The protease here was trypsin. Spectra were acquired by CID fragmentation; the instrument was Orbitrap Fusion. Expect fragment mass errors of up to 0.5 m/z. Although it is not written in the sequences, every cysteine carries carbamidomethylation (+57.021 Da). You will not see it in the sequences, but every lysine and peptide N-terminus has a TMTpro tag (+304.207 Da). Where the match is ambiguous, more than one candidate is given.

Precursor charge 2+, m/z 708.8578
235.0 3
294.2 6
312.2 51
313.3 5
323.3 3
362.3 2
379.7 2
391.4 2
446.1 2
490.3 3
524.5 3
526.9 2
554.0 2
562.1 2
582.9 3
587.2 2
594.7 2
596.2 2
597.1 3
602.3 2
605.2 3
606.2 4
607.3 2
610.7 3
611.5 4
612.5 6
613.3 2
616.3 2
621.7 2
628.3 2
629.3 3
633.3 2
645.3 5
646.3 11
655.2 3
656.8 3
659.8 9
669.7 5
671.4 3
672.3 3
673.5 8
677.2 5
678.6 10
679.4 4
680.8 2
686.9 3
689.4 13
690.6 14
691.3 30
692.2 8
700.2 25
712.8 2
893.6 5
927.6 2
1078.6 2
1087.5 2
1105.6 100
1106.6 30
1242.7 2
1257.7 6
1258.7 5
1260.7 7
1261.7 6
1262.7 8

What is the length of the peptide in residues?
It has 10 residues.

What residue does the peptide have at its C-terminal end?
The residue is arginine (R).

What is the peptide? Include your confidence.
GQSQTSPDHR, 99%

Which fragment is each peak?
312.2 = y2 | 611.5 = y5 | 927.6 = y8 | 362.3 = b1 | 490.3 = b2 | 893.6 = b6 | 1105.6 = b8 | 1242.7 = b9 | 294.2 = y2-H2O | 1087.5 = b8-H2O | 700.2 = parent-H2O(2+) | 1106.6 = b8+i

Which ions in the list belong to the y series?
y2, y5 and y8.

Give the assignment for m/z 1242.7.
mz=1242.7; ion=b9; description=the first 9 residues (GQSQTSPDH), charge 1+

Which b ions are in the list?
b1, b2, b6, b8 and b9.

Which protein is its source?
Serine/arginine repetitive matrix protein 2 (SRRM2, Q9UQ35), residues 1059 to 1068.